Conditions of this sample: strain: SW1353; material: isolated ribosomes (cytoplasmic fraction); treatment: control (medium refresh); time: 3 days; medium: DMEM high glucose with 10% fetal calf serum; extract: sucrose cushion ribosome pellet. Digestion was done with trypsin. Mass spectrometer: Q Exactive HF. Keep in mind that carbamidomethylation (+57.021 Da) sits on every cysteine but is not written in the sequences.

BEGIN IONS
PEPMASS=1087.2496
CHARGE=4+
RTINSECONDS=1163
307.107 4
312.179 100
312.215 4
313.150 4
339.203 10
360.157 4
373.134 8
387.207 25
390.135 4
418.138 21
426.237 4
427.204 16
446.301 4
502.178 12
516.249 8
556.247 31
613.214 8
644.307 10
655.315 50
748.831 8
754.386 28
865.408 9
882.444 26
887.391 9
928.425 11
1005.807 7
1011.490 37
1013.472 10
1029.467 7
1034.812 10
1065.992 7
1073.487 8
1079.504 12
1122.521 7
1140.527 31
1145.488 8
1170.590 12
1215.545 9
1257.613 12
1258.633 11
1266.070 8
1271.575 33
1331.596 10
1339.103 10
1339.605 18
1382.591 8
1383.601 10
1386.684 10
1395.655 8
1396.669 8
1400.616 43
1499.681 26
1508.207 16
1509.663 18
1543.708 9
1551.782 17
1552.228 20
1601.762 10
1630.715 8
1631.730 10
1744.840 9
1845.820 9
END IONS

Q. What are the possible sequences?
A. LLCEQNEEEVSPQLFTFHEAVSQMVEMEEQVVEDHR
P(correct): 99%

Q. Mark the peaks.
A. y2 (312.179) | y5 (655.315) | y11 (1400.616) | y8 (1011.490) | y10 (1271.575) | y9 (1140.527) | y4 (556.247) | y6 (754.386) | y7 (882.444) | y12 (1499.681) | b3 (387.207) | int CEQ (418.138) | y22^2+i (1339.605) | y3 (427.204) | y25^2 (1508.207) | int NEEE (502.178) | y11-17 (1383.601) | b11 (1331.596) | y13+i (1631.730) | y26^3 (1034.812) | b5 (644.307) | y22^2 (1339.103) | int PQL (339.203) | y15 (1845.820) | y7-17 (865.408) | b7 (887.391) | b9 (1145.488) | y13 (1630.715) | int NEE (373.134) | y11-18 (1382.591) | y23^2 (1395.655) | b4 (516.249) | y25^3 (1005.807) | y9-18 (1122.521) | int SPQL (426.237) | int EME (390.135) | int MVE (360.157) | int SPQ (313.150)

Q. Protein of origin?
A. Kinesin-like protein KIF2A (KIF2A, O00139), residues 594 to 629.

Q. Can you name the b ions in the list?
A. b3, b4, b5, b7, b9 and b11.

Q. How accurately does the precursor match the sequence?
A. The calculated m/z is 1087.2476, so the error is +1.8 ppm.